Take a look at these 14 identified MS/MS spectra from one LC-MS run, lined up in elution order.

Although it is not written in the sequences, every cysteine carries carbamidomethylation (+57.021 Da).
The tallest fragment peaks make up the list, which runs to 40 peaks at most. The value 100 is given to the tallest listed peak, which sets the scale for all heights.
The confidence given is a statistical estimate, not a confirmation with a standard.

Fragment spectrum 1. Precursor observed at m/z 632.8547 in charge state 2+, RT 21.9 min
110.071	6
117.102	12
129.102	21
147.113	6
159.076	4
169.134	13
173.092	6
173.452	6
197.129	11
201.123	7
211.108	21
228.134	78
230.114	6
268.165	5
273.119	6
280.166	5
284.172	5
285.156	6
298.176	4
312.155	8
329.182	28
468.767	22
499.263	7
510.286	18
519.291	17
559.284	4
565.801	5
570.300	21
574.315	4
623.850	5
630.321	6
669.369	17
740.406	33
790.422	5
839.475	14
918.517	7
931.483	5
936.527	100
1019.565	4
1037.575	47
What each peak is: y1 +K 147.113 | y2 +H 284.172 | y4 +NT 499.263 | y5 +A 570.300 | y6 +V 669.369 | y7 +A 740.406 | y8 +V 839.475 | y9 +P 936.527 | y9 2+ 468.767 | y10 +T 1037.575 | y10 2+ 519.291 | b2 +VQ 228.134 | b3 +T 329.182 | y1-H2O 129.102 | y9-H2O 918.517 | y10-H2O 1019.565 | y10-H2O 2+ 510.286 | y11-H2O 2+ 574.315 | b2-NH3 211.108 | b3-NH3 312.155 | prec-H2O 2+ 623.850 | int. PV-CO 169.134 | int. PV 197.129 | int. QT 230.114 | int. PVA 268.165 | int. TPV-H2O 280.166 | int. VAN 285.156 | int. TPV 298.176 | imm. H 110.071
Candidates, best first:
1. VQTPVAVANTHK, probability 99%

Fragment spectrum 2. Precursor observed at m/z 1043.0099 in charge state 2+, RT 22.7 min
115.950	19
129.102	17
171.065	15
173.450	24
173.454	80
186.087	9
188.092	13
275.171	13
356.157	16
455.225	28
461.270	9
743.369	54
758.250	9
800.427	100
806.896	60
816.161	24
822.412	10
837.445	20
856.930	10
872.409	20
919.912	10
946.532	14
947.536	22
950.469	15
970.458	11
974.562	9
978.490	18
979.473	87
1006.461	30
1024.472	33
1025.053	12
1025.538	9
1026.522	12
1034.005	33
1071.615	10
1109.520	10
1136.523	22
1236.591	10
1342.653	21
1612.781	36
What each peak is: y3 +GAK 275.171 | y7 743.369 | y8 +E 872.409 | y11 +HQV 1236.591 | y15 1612.781 | y15 2+ 806.896 | y18 2+ +TSV 950.469 | b2 +NA 186.087 | b13 1342.653 | y1-H2O 129.102 | b4-H2O 356.157 | b5-H2O 455.225 | prec-H2O 2+ 1034.005
Candidates, best first:
1. NATSVPAAHHQVEPQQDGAK, probability 90%

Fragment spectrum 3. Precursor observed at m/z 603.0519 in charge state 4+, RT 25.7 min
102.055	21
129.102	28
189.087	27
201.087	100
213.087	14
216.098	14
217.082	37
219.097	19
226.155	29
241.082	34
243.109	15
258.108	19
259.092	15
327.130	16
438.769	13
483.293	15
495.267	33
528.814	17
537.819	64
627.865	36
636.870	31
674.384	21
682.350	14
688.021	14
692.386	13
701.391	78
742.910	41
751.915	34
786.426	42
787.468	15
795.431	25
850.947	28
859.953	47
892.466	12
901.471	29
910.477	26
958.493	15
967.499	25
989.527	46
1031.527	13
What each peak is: y2 +EA 219.097 | b2 +KP 226.155 | b4 +KE 483.293 | b8 2+ 438.769 | b10 2+ +PT 537.819 | b12 2+ +PT 636.870 | b13 2+ +E 701.391 | b14 2+ +T 751.915 | b15 2+ +S 795.431 | b16 2+ +E 859.953 | b17 2+ +T 910.477 | b18 2+ +N 967.499 | b19 2+ +Q 1031.527 | b19 3+ 688.021 | y2-H2O 201.087 | b10-H2O 2+ 528.814 | b12-H2O 2+ 627.865 | b13-H2O 2+ 692.386 | b14-H2O 2+ 742.910 | b15-H2O 2+ 786.426 | b16-H2O 2+ 850.947 | b17-H2O 2+ 901.471 | b18-H2O 2+ 958.493 | int. TS 189.087 | int. TN 216.098 | int. SE 217.082 | int. EE-H2O 241.082 | int. NQ 243.109 | int. QE 258.108 | int. EE 259.092 | imm. E 102.055
Candidates, best first:
1. KPKEPKPAPTPTETSETNQEEA, probability 99%

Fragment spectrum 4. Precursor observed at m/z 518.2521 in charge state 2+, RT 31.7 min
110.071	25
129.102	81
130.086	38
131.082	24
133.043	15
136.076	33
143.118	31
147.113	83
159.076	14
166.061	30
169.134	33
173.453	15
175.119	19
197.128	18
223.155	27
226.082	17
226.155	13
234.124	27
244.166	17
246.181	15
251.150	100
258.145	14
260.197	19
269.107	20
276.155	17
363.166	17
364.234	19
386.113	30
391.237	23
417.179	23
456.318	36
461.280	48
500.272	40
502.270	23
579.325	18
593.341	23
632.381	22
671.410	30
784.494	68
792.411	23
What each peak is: y1 +K 147.113 | y2 +I 260.197 | y3 +M 391.237 | y5 +IQ 632.381 | y6 +C 792.411 | y1-H2O 129.102 | y1-NH3 130.086 | y4-NH3 502.270 | b2-H2O 226.082 | b3-H2O 386.113 | imm. C(cam) 133.043
Candidates, best first:
1. ENCIQMIK, probability 99%

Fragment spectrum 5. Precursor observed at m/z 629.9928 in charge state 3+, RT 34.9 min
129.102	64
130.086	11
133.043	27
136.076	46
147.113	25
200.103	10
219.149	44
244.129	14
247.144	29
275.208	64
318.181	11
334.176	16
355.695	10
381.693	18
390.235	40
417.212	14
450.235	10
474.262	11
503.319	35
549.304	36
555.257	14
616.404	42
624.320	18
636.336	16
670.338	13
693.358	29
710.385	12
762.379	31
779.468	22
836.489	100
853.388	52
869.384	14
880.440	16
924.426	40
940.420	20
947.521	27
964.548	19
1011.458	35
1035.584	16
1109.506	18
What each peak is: y1 +K 147.113 | y2 +K 275.208 | y3 +D 390.235 | y4 +I 503.319 | y5 +L 616.404 | y6 +Y 779.468 | y7 +G 836.489 | y8 +Q 964.548 | y9 +A 1035.584 | y12 2+ +SGC 670.338 | y16 2+ 880.440 | b4 450.235 | b5 +V 549.304 | b6 +S 636.336 | b7 +G 693.358 | b8 +C 853.388 | b9 +A 924.426 | b11 +QG 1109.506 | b11 2+ 555.257 | y1-H2O 129.102 | y1-NH3 130.086 | y8-NH3 947.521 | y8-NH3 2+ 474.262 | prec-NH3 3+ 624.320 | int. AQ 200.103 | int. DK 244.129 | int. GYL 334.176 | imm. C(cam) 133.043 | imm. Y 136.076
Candidates, best first:
1. KGTYVSGCAQGYLIDKK, probability 99%

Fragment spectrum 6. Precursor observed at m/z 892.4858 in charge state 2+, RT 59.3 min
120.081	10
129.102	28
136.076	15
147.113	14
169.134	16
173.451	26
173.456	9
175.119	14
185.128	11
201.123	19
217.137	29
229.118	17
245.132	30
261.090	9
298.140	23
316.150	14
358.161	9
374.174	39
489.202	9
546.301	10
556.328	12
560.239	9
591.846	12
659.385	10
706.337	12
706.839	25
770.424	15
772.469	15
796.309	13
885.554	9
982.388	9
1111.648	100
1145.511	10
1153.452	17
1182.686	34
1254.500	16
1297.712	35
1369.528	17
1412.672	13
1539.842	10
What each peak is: y1 +K 147.113 | y4 +RNE 546.301 | y5 +I 659.385 | y6 +I 772.469 | y7 +I 885.554 | y9 +PE 1111.648 | y9 2+ 556.328 | y10 +A 1182.686 | y10 2+ 591.846 | y11 +D 1297.712 | y13 +EL 1539.842 | y13 2+ 770.424 | b2 +LM 245.132 | b3 +E 374.174 | y1-H2O 129.102 | a2 217.137 | int. LD-CO 201.123 | int. LD 229.118 | int. ME 261.090 | int. APE 298.140 | int. ELD 358.161 | int. MELD 489.202
Candidates, best first:
1. LMELDAPEIIIRNEK, probability 99%

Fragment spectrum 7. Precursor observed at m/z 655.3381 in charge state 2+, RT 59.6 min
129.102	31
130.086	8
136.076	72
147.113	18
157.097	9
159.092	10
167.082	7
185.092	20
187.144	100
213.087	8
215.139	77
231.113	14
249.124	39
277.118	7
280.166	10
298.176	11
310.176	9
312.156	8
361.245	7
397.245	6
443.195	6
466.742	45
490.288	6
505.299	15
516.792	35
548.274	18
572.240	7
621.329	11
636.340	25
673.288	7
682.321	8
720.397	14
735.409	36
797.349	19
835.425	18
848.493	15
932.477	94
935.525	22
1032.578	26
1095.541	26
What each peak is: y1 +K 147.113 | y3 +TL 361.245 | y4 +E 490.288 | y5 +M 621.329 | y6 +V 720.397 | y7 +D 835.425 | y8 +P 932.477 | y8 2+ 466.742 | y9 +Y 1095.541 | y9 2+ 548.274 | b2 +TL 215.139 | y1-H2O 129.102 | y1-NH3 130.086 | a2 187.144 | int. PD-CO 185.092 | int. PD 213.087 | int. PDV 312.156 | int. PDVM 443.195 | int. PDVME 572.240 | int. PDVMET 673.288 | imm. Y 136.076
Candidates, best first:
1. TLYPDVMETLK, probability 99%

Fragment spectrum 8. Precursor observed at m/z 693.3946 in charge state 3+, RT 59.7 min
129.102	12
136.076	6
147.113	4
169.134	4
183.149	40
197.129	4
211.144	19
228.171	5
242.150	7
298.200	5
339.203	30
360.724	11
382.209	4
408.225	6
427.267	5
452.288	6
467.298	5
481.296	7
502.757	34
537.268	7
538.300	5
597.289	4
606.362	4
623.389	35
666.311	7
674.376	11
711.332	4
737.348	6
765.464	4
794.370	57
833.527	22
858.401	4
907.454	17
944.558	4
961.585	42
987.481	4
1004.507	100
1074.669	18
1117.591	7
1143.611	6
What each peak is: y1 +K 147.113 | y3 +NF 408.225 | y4 +E 537.268 | y5 +E 666.311 | y6 +A 737.348 | y7 +G 794.370 | y8 +I 907.454 | y9 +P 1004.507 | y9 2+ 502.757 | y10 +I 1117.591 | b4 427.267 | b6 +PV 623.389 | b7 2+ +P 360.724 | b8 +I 833.527 | b9 +Q 961.585 | b9 2+ 481.296 | b10 +I 1074.669 | y1-H2O 129.102 | y9-NH3 987.481 | b6-NH3 606.362 | b9-NH3 944.558 | int. PV-CO 169.134 | int. PI-CO 183.149 | int. PV 197.129 | int. PI 211.144 | int. IQ 242.150 | int. PIQ 339.203 | int. ANPV 382.209 | int. PIQI 452.288 | int. PIGAEE 597.289
Candidates, best first:
1. LKANPVPIQIPIGAEENFK, probability 99%

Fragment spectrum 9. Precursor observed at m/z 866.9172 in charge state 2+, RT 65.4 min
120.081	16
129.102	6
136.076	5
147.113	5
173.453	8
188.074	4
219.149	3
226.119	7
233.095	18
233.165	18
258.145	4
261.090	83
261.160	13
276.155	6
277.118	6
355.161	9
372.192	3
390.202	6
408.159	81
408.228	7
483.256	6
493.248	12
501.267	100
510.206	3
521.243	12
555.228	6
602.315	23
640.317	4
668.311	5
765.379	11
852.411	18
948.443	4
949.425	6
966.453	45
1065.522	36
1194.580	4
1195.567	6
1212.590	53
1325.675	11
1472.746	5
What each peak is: y1 +K 147.113 | y2 +E 276.155 | y4 +PQ 501.267 | y5 +T 602.315 | y6 +Y 765.379 | y7 +S 852.411 | y8 +N 966.453 | y9 +V 1065.522 | y10 +F 1212.590 | y11 +I 1325.675 | y12 +F 1472.746 | b2 +ME 261.090 | b3 +F 408.159 | b4 +I 521.243 | b5 +F 668.311 | y1-H2O 129.102 | y2-H2O 258.145 | y4-H2O 483.256 | y8-H2O 948.443 | y8-NH3 949.425 | y10-H2O 1194.580 | y10-NH3 1195.567 | a2 233.095 | a4 493.248 | a5 640.317 | int. PQ 226.119 | int. FI-CO 233.165 | int. FI 261.160 | int. EF 277.118 | int. PQE 355.161 | int. EFI-H2O 372.192 | int. EFI 390.202 | int. FIF 408.228 | imm. F 120.081 | imm. Y 136.076
Candidates, best first:
1. MEFIFVNSYTPQEK, probability 99%

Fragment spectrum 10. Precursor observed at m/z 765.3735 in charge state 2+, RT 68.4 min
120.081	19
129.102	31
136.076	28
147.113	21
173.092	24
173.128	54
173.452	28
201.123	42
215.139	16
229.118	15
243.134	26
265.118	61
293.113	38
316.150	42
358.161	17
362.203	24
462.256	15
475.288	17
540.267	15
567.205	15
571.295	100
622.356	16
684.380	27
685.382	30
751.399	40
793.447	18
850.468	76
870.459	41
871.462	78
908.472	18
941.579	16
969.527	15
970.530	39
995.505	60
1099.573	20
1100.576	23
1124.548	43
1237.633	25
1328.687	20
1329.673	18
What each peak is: y1 +K 147.113 | y4 +DSL 462.256 | y7 +AFL 793.447 | y8 +D 908.472 | y9 +S 995.505 | y10 +E 1124.548 | y11 +L 1237.633 | b2 +EY 293.113 | y1-H2O 129.102 | a2 265.118 | imm. F 120.081 | imm. Y 136.076
Candidates, best first:
1. EYLESDAFLDSLK, probability 99%
Another precursor seems to contribute: TVDLEVWLPGQNR (2+, m/z 763.90): b2 201.123 | b3 316.150 | y5 571.295 | y6 684.380 | y7 870.459 | y8 969.527

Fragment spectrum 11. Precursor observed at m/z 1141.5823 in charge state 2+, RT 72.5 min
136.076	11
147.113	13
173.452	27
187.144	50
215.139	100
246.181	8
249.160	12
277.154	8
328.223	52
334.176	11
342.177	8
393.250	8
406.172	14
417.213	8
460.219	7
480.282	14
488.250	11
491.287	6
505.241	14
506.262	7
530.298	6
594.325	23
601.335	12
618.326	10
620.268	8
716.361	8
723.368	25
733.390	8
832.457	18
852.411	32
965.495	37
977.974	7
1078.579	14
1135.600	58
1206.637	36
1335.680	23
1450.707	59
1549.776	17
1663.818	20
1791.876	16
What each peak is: y1 +K 147.113 | y2 +V 246.181 | y3 +F 393.250 | y4 +S 480.282 | y5 +N 594.325 | y6 +E 723.368 | y7 +E 852.411 | y8 +L 965.495 | y9 +L 1078.579 | y10 +G 1135.600 | y11 +A 1206.637 | y12 +E 1335.680 | y13 +D 1450.707 | y14 +V 1549.776 | y15 +N 1663.818 | y17 +GA 1791.876 | y18 2+ +Y 977.974 | b2 +TI 215.139 | b3 +I 328.223 | b4 +Y 491.287 | b7 +GAN 733.390 | b8 +V 832.457 | b5-H2O 530.298 | b6-H2O 601.335 | b7-NH3 716.361 | a2 187.144 | int. IY-CO 249.160 | int. IY 277.154 | int. IYG 334.176 | int. GANV 342.177 | int. YGAN 406.172 | imm. Y 136.076
Candidates, best first:
1. TIIYGANVDEAGLLEENSFVK, probability 99%

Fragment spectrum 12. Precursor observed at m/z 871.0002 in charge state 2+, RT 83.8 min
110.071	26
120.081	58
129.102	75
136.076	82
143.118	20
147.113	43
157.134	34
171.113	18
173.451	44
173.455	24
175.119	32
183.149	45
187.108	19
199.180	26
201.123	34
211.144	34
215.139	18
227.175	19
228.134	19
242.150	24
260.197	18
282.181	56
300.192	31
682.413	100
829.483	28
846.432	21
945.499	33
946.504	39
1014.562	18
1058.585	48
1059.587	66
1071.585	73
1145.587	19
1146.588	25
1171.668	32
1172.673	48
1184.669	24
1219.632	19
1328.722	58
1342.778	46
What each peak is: y1 +K 147.113 | y2 +I 260.197 | y6 682.413 | y7 +F 829.483 | y9 +GQ 1014.562 | y10 +G 1071.585 | y11 +L 1184.669 | y13 +GS 1328.722 | b2 +VS 187.108 | b3 +L 300.192 | b11 1059.587 | y1-H2O 129.102 | b3-H2O 282.181 | int. LGG 228.134 | imm. F 120.081
Candidates, best first:
1. VSLLGSLGGQFPPDLIK, probability 99%

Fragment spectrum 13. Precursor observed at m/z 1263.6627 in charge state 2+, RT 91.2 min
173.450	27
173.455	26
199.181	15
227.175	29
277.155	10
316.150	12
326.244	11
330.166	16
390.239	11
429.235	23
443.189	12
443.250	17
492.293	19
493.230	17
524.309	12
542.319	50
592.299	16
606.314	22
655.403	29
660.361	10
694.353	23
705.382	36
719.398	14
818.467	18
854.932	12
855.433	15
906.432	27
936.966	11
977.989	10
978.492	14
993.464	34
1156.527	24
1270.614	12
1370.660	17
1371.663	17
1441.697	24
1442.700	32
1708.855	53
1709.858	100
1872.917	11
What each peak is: y4 492.293 | y6 +SD 694.353 | y8 +PD 906.432 | y9 +S 993.464 | y10 +Y 1156.527 | y12 +TL 1370.660 | y13 +A 1441.697 | y16 +PGI 1708.855 | y16 2+ 854.932 | b2 +II 227.175 | b3 +V 326.244 | b5 +TD 542.319 | b6 +L 655.403 | b7 +Y 818.467 | b5-H2O 524.309 | a2 199.181 | int. LY 277.155 | int. VTD 316.150 | int. TDL 330.166 | int. IVTD 429.235 | int. TDLY 493.230 | y16 2+ 13C 855.433 | y12 13C 1371.663 | y13 13C 1442.700 | y16 13C 1709.858
Candidates, best first:
1. IIVTDLYPGIATLYSPDSDFLGR, probability 99%

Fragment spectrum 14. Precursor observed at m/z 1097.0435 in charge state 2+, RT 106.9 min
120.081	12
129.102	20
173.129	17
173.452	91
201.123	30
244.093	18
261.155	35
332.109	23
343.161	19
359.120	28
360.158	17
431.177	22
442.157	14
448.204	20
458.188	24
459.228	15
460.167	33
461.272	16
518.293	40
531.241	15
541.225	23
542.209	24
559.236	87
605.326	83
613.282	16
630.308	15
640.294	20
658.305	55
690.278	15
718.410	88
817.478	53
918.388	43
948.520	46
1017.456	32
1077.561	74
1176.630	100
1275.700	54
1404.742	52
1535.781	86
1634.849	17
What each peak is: y2 +NK 261.155 | y4 +SI 461.272 | y5 +G 518.293 | y6 +S 605.326 | y7 +L 718.410 | y8 +V 817.478 | y9 +M 948.520 | y10 +E 1077.561 | y11 +V 1176.630 | y12 +V 1275.700 | y13 +E 1404.742 | y14 +M 1535.781 | y15 +V 1634.849 | b2 +VT 201.123 | b4 +DD 431.177 | b5 +Q 559.236 | b6 +V 658.305 | b8 +ME 918.388 | b9 +V 1017.456 | y1-H2O 129.102 | b5-H2O 541.225 | b5-NH3 542.209 | b6-H2O 640.294 | a2 173.129 | a5 531.241 | a6 630.308 | int. DQ 244.093 | int. TDD 332.109 | int. DQV 343.161 | int. DDQ 359.120 | int. VME 360.158 | int. DDQV 458.188 | int. VMEV 459.228 | int. TDDQ 460.167
Candidates, best first:
1. VTDDQVMEVVEMVLSGSINK, probability 99%

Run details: Species in the dataset: Sulfurospirillum multivorans and Sulfurospirillum cavolei NBRC 109482. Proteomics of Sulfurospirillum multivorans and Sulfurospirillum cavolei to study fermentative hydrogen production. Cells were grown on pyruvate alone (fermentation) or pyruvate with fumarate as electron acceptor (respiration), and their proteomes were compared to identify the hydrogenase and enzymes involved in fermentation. Conditions of this sample: material: cells; extract: crude extract, short SDS gel cleanup. The digesting enzyme was trypsin. Fragmentation was carried out by HCD, with Orbitrap Fusion as the instrument.